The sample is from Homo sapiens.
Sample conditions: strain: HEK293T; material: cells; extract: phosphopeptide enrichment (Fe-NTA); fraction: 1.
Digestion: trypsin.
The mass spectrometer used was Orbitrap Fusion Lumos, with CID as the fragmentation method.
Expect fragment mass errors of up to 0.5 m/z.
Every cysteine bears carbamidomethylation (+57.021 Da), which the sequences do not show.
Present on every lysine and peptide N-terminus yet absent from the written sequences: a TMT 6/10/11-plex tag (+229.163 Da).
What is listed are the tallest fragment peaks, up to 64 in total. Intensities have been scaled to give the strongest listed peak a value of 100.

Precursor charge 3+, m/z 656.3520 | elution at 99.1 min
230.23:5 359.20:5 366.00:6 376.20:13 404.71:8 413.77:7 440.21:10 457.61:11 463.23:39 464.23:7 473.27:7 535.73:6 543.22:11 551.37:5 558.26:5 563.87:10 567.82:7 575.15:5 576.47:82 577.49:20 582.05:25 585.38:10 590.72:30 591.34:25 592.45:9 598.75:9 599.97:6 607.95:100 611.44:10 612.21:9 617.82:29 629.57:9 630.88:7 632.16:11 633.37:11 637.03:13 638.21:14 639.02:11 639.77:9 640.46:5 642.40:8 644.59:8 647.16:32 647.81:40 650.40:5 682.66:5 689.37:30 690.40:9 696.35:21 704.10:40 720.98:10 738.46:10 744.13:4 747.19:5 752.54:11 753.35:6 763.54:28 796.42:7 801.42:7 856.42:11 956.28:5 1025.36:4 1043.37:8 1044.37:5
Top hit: ENLS(+79.97)PGFSHLLSK - 0.95
PTMs: phosphorylation on S4
Chemical formula: C80[13C]8H142N19[15N]2O27P
Mass error: +0.6 ppm
Matched intensity: 52%
Cleavages seen: 8 of 12
Protein match: M-phase phosphoprotein 9 (MPHOSPH9, Q99550)
Organism: Homo sapiens
Neutral mass: 1966.034 Da
Peak labels:
230.23 5 ?
359.20 5 ?
366.00 6 ?
376.20 13 y1
404.71 8 ?
413.77 7 y5++
440.21 10 ?
457.61 11 y6++
463.23 39 y2
464.23 7 y2 iso1
473.27 7 b2
535.73 6 ?
543.22 11 ?
551.37 5 ?
558.26 5 ?
563.87 10 ?
567.82 7 ?
575.15 5 ?
576.47 82 y3
577.49 20 y3 iso1
582.05 25 ?
585.38 10 ?
590.72 30 b9-H3PO4++
591.34 25 ?
592.45 9 ?
598.75 9 ?
599.97 6 ?
607.95 100 y9++
611.44 10 ?
612.21 9 ?
617.82 29 ?
629.57 9 ?
630.88 7 b9-H2O++
632.16 11 ?
633.37 11 ?
637.03 13 ?
638.21 14 ?
639.02 11 ?
639.77 9 b9++
640.46 5 ?
642.40 8 y10-H3PO4++
644.59 8 ?
647.16 32 ?
647.81 40 b10-H3PO4++
650.40 5 parent-H2O+++
682.66 5 ?
689.37 30 y4
690.40 9 y4 iso1
696.35 21 b10++
704.10 40 b11-H3PO4++
720.98 10 ?
738.46 10 ?
744.13 4 ?
747.19 5 b12-H3PO4++
752.54 11 ?
753.35 6 ?
763.54 28 ?
796.42 7 ?
801.42 7 ?
856.42 11 ?
956.28 5 ?
1025.36 4 ?
1043.37 8 ?
1044.37 5 ?